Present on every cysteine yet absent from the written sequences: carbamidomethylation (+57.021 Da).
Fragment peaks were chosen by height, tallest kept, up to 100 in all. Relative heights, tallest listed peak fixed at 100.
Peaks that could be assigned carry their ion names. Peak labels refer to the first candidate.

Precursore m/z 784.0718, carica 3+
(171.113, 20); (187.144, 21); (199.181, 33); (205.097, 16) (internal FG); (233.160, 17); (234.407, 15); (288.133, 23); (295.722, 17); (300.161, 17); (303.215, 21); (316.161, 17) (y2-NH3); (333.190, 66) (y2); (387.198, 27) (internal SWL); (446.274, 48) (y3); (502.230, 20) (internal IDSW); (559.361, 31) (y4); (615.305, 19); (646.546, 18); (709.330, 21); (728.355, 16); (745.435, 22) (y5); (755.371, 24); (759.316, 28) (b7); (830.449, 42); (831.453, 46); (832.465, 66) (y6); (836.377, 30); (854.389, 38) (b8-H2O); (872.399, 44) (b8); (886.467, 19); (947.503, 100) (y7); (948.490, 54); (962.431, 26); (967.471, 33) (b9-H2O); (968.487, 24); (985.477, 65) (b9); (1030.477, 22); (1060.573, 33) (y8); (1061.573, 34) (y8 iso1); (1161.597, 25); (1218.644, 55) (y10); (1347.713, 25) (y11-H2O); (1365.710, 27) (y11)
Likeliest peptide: EKAEN(+0.98)GELLFGTIDSWLIWK
Confidence: 90%
PTMs: deamidation on N5 | Mass error: +1.8 ppm | Share of listed intensity explained: 58% | Cleavages seen: 11 of 19 | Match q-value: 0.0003 | Protein: Glycerol kinase (glpK, A0ABM5LU50) | Location: 152-171 | Taxon: Bacillus atrophaeus | Neutral mass: 2349.194 Da

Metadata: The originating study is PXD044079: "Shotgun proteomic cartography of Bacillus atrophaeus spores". The specimen is from Bacillus atrophaeus ATCC 9372. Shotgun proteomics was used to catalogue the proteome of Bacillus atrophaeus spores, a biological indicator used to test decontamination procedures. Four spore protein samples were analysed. Conditions of this sample: strain: ATCC 9372; material: spores; extract: SDS-PAGE single band, trypsin digest. Proteolytic enzyme: trypsin. For these measurements the instrument was Q Exactive HF.